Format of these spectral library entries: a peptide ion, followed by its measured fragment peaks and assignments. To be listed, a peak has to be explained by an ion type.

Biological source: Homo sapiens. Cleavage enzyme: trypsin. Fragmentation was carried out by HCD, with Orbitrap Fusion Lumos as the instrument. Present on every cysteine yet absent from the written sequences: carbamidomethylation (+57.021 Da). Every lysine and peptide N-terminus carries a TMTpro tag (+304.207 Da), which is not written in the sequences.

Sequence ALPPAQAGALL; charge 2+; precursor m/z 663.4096
(200.103,0.081) <AGA internal>
(242.150,0.035) <GAL internal>
(245.186,0.054) <y2>
(257.124,0.076) <QAG internal>
(266.150,0.025) <PPA internal>
(297.155,0.053) <PAQ internal>
(305.214,0.033) <tag ion>
(376.252,0.082) <b1>
(394.208,0.261) <PPAQ internal>
(465.246,0.047) <PPAQA internal>
(489.336,1.000) <b2>
(522.266,0.052) <PPAQAG internal>
(586.388,0.093) <b3>
(754.478,0.314) <b5>
(882.535,0.043) <b6>
(1081.629,0.035) <b9>
Posterior probability: 99%

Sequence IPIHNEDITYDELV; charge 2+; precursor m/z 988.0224
(110.071,0.094) <H immonium>
(245.077,0.079) <ED internal>
(305.214,0.092) <tag ion>
(359.119,0.070) <NED internal>
(390.304,0.131) <a1>
(408.140,0.072) <YDE internal>
(418.299,0.715) <b1>
(496.178,0.096) <HNED internal>
(553.796,0.075) <b7-NH3²⁺>
(562.307,0.917) <b7²⁺>
(562.809,1.000) <b7²⁺ 13C>
(600.441,0.067) <a3>
(618.849,0.227) <b8²⁺>
(619.351,0.336) <b8²⁺ 13C>
(628.436,0.321) <b3>
(660.368,0.362) <b9-H2O²⁺>
(669.373,0.080) <b9²⁺>
(706.315,0.090) <PIHNED internal>
(765.495,0.157) <b4>
(799.913,0.084) <b11-NH3²⁺>
(808.418,0.186) <b11²⁺>
(1123.607,0.101) <b7>
(1124.610,0.105) <b7 13C>
Posterior probability: 99%